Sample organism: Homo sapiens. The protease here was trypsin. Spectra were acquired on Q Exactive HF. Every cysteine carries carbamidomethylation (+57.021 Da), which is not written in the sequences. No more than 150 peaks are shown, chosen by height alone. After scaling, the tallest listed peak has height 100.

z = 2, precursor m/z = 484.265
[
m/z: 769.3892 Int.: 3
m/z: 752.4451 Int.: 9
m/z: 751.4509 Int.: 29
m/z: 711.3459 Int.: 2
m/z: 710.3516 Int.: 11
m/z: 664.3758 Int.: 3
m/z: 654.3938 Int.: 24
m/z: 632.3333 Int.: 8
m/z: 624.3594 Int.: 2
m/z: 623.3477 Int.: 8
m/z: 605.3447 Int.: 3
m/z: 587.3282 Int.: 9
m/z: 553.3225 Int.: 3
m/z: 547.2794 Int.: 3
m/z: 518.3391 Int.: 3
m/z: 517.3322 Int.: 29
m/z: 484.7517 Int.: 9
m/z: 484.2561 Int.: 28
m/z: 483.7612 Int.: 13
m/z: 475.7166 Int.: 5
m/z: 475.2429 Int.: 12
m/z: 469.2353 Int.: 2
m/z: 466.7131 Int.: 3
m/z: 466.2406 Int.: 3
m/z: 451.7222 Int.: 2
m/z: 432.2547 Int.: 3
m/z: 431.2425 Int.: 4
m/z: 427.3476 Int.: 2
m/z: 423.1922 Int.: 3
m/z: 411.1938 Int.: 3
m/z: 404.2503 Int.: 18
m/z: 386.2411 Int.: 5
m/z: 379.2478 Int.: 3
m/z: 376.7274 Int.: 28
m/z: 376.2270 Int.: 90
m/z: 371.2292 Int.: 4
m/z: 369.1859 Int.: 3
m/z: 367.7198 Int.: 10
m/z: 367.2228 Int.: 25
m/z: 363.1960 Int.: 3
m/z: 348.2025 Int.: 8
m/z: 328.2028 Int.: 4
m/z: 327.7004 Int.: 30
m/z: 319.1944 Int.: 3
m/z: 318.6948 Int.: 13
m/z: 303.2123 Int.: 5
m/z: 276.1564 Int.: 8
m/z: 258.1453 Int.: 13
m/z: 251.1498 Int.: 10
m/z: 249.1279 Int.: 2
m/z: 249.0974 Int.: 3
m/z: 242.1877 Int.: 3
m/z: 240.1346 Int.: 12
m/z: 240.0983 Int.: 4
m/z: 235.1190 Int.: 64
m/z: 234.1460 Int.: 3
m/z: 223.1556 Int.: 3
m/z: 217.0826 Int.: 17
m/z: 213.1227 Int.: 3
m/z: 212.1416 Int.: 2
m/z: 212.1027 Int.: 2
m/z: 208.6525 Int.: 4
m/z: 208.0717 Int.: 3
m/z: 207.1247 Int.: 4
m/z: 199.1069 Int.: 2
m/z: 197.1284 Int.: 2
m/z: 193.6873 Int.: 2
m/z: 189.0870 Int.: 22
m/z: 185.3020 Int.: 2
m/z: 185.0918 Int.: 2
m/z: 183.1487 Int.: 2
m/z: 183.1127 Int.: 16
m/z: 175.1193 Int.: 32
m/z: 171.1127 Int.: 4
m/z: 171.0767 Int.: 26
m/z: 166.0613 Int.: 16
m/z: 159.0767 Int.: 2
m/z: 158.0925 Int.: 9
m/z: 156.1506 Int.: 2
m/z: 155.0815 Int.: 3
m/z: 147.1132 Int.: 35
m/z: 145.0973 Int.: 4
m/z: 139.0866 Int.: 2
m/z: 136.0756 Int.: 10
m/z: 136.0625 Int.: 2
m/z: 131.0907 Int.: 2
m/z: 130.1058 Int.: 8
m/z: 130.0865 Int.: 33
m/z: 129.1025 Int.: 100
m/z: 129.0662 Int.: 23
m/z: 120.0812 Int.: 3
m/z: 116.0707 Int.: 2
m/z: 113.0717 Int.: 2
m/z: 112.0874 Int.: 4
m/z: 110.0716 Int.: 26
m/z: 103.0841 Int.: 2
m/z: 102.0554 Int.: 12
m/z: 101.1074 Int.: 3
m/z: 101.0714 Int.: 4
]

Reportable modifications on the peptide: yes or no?
No, none.

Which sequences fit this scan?
TDPHIKEK
Est. probability: 99%

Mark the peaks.
mz,ion
101.1074,imm K
102.0554,imm E
110.0716,imm H
129.1025,y1-H2O+
130.0865,y1-NH3+
130.1058,y1-H2O+ 13C
131.0907,y1-NH3+ 13C
147.1132,y1+
189.0870,a2+
207.1247,internal PH-CO
217.0826,b2+
223.1556,internal HI-CO
235.1190,internal PH
242.1877,internal IK
251.1498,internal HI
258.1453,y2-H2O+
276.1564,y2+
318.6948,y5-H2O++
319.1944,y5-H2O++ 13C
327.7004,y5++
328.2028,y5++ 13C
348.2025,internal PHI
367.2228,y6-H2O++
371.2292,internal IKE
376.2270,y6++
376.7274,y6++ 13C
379.2478,internal HIK
386.2411,y3-H2O+
404.2503,y3+
517.3322,y4+
518.3391,y4+ 13C
605.3447,internal PHIKE
654.3938,y5+
751.4509,y6+

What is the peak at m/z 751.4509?
Ion: y6+. m/z: 751.4509. Corresponds to the last 6 residues (PHIKEK), charge 1+.

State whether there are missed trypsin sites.
Yes, 1: after K6.